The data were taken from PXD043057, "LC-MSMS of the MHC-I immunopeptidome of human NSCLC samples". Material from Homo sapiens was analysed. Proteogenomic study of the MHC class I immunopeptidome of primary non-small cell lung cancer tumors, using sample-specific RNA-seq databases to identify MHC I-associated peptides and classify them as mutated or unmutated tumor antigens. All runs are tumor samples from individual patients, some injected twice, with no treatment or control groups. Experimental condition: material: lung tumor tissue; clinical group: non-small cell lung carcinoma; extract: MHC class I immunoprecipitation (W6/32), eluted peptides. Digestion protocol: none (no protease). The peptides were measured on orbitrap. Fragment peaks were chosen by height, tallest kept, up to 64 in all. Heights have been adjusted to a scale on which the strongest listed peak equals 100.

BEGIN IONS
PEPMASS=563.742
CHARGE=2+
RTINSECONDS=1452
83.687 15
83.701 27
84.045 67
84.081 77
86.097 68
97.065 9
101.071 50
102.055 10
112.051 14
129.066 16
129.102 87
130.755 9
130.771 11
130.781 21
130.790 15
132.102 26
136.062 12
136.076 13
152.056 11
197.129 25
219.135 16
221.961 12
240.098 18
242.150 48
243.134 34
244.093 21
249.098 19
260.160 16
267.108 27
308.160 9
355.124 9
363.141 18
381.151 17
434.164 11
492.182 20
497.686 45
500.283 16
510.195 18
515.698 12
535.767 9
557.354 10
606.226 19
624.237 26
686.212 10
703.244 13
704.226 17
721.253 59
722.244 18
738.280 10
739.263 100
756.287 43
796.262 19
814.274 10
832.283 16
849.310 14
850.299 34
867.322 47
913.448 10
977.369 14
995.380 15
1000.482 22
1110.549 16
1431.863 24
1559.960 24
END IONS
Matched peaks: 739.263 is b6; 86.097 is immonium L/I; 84.045 is immonium E-H2O; 721.253 is b6-H2O; 101.071 is immonium Q; 242.150 is y2-H2O; 867.322 is b7; 850.299 is b7-NH3; 243.134 is y2-NH3; 267.108 is b2; 624.237 is b5; 132.102 is y1; 244.093 is internal NE; 492.182 is b4-H2O; 249.098 is b2-H2O; 606.226 is b5-H2O; 510.195 is b4; 363.141 is b3-H2O; 722.244 is b6-NH3; 381.151 is b3; 260.160 is y2; 995.380 is b8; 849.310 is b7-H2O; 977.369 is b8-H2O; 434.164 is b7 2+; 102.055 is a1
Ranking:
1) EHNENDQQI 99%
PTMs: none; Molecular formula: C44H67N15O20; Calculated mass: 1125.4687 Da; Share of listed intensity explained: 52%; Source protein: DnaJ homolog subfamily C member 3 (DNAJC3, Q13217); Species: Homo sapiens